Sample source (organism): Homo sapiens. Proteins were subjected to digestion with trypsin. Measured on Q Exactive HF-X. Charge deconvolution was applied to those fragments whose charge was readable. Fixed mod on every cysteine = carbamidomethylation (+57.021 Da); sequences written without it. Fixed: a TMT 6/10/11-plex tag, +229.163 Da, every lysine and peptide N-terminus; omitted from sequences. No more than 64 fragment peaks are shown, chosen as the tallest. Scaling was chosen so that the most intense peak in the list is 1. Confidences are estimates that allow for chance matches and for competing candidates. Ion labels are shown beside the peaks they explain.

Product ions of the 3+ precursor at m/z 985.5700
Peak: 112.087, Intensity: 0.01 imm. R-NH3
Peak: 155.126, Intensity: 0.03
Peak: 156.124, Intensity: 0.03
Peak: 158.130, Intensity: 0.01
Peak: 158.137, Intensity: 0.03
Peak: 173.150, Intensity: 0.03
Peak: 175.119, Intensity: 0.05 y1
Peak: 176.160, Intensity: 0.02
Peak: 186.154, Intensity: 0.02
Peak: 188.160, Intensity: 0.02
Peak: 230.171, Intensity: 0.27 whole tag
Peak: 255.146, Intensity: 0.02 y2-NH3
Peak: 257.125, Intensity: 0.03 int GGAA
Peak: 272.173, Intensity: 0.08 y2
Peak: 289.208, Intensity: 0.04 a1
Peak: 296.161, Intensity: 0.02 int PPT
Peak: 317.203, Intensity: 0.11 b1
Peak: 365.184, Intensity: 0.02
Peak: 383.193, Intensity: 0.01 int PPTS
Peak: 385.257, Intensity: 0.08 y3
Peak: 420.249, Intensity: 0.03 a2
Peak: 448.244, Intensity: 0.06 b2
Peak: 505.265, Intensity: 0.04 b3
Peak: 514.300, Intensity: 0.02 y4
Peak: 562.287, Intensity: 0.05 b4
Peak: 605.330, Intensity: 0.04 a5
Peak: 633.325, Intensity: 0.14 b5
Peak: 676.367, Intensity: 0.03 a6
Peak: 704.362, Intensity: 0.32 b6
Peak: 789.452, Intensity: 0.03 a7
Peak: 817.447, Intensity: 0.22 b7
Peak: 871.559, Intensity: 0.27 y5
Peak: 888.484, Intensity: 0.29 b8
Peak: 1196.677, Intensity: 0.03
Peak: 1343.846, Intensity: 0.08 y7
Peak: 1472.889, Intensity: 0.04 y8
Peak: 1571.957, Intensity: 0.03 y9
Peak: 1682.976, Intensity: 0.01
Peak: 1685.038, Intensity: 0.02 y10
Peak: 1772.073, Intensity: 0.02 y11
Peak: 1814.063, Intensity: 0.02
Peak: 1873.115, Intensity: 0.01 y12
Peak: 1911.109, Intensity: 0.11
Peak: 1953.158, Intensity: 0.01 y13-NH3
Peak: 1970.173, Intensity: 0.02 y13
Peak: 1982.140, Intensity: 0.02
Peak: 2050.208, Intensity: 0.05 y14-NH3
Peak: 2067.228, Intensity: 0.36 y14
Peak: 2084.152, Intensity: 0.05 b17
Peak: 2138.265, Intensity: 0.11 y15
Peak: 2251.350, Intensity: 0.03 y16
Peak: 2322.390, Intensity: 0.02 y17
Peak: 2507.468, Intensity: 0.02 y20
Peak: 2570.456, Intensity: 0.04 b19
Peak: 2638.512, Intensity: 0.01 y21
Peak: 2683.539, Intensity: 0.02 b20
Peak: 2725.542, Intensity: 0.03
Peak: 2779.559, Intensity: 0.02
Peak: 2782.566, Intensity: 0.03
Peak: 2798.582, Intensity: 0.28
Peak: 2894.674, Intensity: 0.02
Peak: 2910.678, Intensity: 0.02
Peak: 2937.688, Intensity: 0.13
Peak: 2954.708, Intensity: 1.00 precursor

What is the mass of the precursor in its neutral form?
Applying (m/z − 1.00728) × 3 yields 2953.688 Da.

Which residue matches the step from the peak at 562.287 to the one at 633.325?
The distance between the peaks is 71.038, which fits the residue mass of alanine (A), 71.037.

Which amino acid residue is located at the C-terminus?
R = arginine.

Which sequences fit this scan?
{"SMGGAAIAPPTSLVEKDKELPR": "99%"}

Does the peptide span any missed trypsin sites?
2: after K16 and K18.